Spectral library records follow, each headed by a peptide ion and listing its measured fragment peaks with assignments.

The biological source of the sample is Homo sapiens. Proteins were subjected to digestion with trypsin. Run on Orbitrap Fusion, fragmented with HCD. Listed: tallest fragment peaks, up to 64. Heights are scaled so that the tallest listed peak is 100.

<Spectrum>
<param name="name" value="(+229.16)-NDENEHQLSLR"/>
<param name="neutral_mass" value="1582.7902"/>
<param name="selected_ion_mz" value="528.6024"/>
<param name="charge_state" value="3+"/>
<Mz>110.071 112.087 115.086 116.070 120.081 136.075 155.093 158.092 173.128 175.119 176.159 199.107 201.123 207.112 214.155 221.103 227.102 230.170 242.149 249.098 266.125 271.176 288.202 305.168 344.213 358.208 359.703 375.234 376.275 377.221 385.146 459.239 462.205 470.719 473.328 484.716 488.318 493.230 505.317 518.784 519.285 519.299 534.747 548.745 560.287 572.396 588.282 598.366 599.350 605.308 616.377 626.360 634.359 635.362 674.330 702.324 753.435 803.372 831.367 880.468 882.479 897.444 898.442 968.425</Mz>
<intensity>100 4 5 6 6 14 6 13 7 39 3 5 7 4 4 5 7 23 4 5 7 8 6 3 8 5 7 16 13 7 7 29 5 5 19 6 31 8 5 4 7 7 3 7 9 3 25 7 13 4 45 3 3 5 11 33 20 25 41 6 6 5 5 5</intensity>
<annotation>"imm H" "imm R-NH3" "" "" "" "" "" "y1-NH3" "int. LS-CO" "y1" "" "" "int. LS" "" "int. QL-CO" "" "" "whole tag" "int. QL" "" "int. HQ" "y2-NH3" "y2" "" "b1" "y3-NH3" "" "y3" "" "y6^2" "" "b2" "" "" "" "b6^2" "y4" "" "" "" "" "" "" "b7^2" "a3" "" "b3" "y5-H2O" "y5-NH3" "" "y5" "" "" "" "a4" "b4" "y6" "a5" "b5" "" "y7" "" "" "b6"</annotation>
</Spectrum>
Confidence in the match: secure, 99%

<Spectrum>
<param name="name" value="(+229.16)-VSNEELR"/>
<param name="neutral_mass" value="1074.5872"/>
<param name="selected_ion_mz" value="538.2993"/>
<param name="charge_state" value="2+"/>
<Mz>110.071 112.087 115.086 116.070 132.069 136.075 156.113 158.092 173.149 175.119 175.156 176.159 186.153 188.159 202.082 215.139 230.170 244.092 255.145 271.176 272.171 288.203 301.243 329.238 330.182 331.124 359.212 403.229 416.270 417.245 442.277 444.266 460.167 472.296 502.317 515.301 529.295 530.313 546.287 631.360 632.335 643.304 644.344 659.355 660.330 673.370 691.291 731.350 745.391 747.362 760.403 776.379 788.398 804.374 846.430 873.488 900.443 901.442 901.482 903.450 917.468 918.415 918.467 948.468</Mz>
<intensity>12 13 10 13 4 3 7 30 3 100 3 4 3 8 6 5 71 3 9 15 4 70 22 24 3 9 6 3 11 14 3 4 8 6 4 3 4 27 4 17 6 4 5 44 5 7 7 5 5 32 20 6 56 5 14 4 6 9 5 5 34 5 85 3</intensity>
<annotation>"" "imm R-NH3" "" "" "" "" "" "y1-NH3" "" "y1" "" "" "" "" "int. SN" "" "whole tag" "int. NE" "" "y2-NH3" "" "y2" "a1" "b1" "" "int. SNE" "" "" "b2" "y3" "" "" "int. SNEE" "" "a3" "" "precursor-H2O^2" "b3" "y4" "a4" "" "y5-NH3" "" "b4" "y5" "" "" "" "" "y6" "a5" "" "b5" "" "" "a6" "" "" "b6" "" "" "" "" ""</annotation>
</Spectrum>
Confidence in the match: secure, 99%

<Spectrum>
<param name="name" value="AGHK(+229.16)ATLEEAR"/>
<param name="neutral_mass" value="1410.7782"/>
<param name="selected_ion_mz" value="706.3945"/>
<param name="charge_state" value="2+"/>
<Mz>110.071 112.087 113.071 115.087 116.071 136.076 156.123 157.133 158.092 158.130 173.149 175.119 175.156 188.160 229.129 230.170 245.181 246.156 248.114 266.125 283.151 312.195 317.202 347.714 375.199 388.239 389.232 398.237 445.774 454.779 459.276 468.267 504.241 519.300 530.314 548.291 562.289 573.838 583.822 595.388 617.325 623.383 642.367 667.316 670.877 684.383 688.382 694.419 697.392 697.884 718.373 789.410 795.467 908.552 1037.594 1061.464 1146.668 1166.637 1182.621 1237.632 1239.641 1254.660 1255.660 1256.667</Mz>
<intensity>57 9 5 6 6 16 11 8 16 7 7 67 7 5 9 79 8 72 5 22 10 13 5 11 20 7 11 12 7 5 9 5 6 15 5 8 14 8 9 9 6 18 18 7 11 6 7 10 8 6 11 23 8 6 10 5 7 10 10 10 12 58 80 100</intensity>
<annotation>"imm H" "imm R-NH3" "" "" "" "" "" "" "y1-NH3" "" "" "y1" "" "" "y2-NH3" "whole tag" "" "y2" "b3-H2O" "b3" "" "" "" "b5^2" "y3" "" "b6-H2O^2" "b6^2" "b7-H2O^2" "b7^2" "" "" "y4" "b8^2" "" "" "" "y8^2" "b9^2" "a4" "y5" "b4" "y9^2" "" "y10^2" "" "" "b5" "precursor-H2O^2" "precursor-NH3^2" "y6" "y7" "b6" "b7" "b8" "" "y8" "b9" "" "" "" "" "" ""</annotation>
</Spectrum>
Confidence in the match: secure, 99%

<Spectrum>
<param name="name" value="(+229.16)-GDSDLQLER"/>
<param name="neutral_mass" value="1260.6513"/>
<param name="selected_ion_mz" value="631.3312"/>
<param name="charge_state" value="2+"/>
<Mz>110.071 112.087 115.086 116.070 120.081 136.076 158.092 159.091 173.150 175.119 175.156 186.153 188.159 197.128 215.139 227.103 229.167 230.170 242.150 243.134 259.196 262.184 269.124 272.171 273.212 287.135 287.191 301.207 304.161 317.202 330.234 359.184 371.240 376.276 400.219 402.218 417.245 445.260 461.255 472.167 489.250 503.265 518.313 532.292 545.304 604.277 622.326 658.388 689.366 717.361 734.388 773.414 817.424 845.419 860.446 913.480 958.504 975.471 1032.494 1087.502 1089.516 1103.530 1104.531 1106.541</Mz>
<intensity>14 11 6 9 4 9 16 5 3 82 4 5 4 4 4 4 4 45 10 7 4 4 9 5 5 9 7 4 8 3 4 4 5 5 10 20 6 5 4 4 7 4 4 7 4 100 3 50 9 34 4 4 9 37 27 3 8 3 10 5 8 14 34 44</intensity>
<annotation>"" "imm R-NH3" "" "" "" "" "y1-NH3" "" "" "y1" "" "" "" "" "int. LE-CO" "" "" "whole tag" "int. LQ" "int. LE" "a1" "" "" "" "" "y2-NH3" "b1" "" "y2" "" "" "" "" "" "y3-NH3" "b2" "y3" "" "a3" "" "b3" "" "" "" "y4" "b4" "precursor-H2O^2" "y5" "a5" "b5" "" "y6" "a6" "b6" "y7" "" "b7" "y8" "" "" "" "" "" ""</annotation>
</Spectrum>
Confidence in the match: secure, 99%

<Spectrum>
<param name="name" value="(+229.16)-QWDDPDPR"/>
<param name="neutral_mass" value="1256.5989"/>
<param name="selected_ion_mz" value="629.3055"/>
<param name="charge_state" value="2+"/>
<Mz>110.071 112.087 115.086 116.070 136.075 140.081 158.092 175.118 176.159 187.107 188.159 212.139 213.087 230.150 230.170 254.161 255.145 272.157 272.171 330.233 358.228 484.250 516.312 544.307 659.333 702.375 774.360 914.455 986.439 1100.478</Mz>
<intensity>2 1 2 2 2 2 3 24 1 1 1 1 1 1 15 4 11 1 100 6 13 3 2 3 7 2 19 2 12 1</intensity>
<annotation>"" "imm R-NH3" "" "" "" "" "y1-NH3" "y1" "" "" "" "" "int. DP" "" "whole tag" "y2-H2O" "y2-NH3" "" "y2" "a1" "b1" "y4" "a2" "b2" "b3" "" "b4" "" "b6" ""</annotation>
</Spectrum>
Confidence in the match: secure, 99%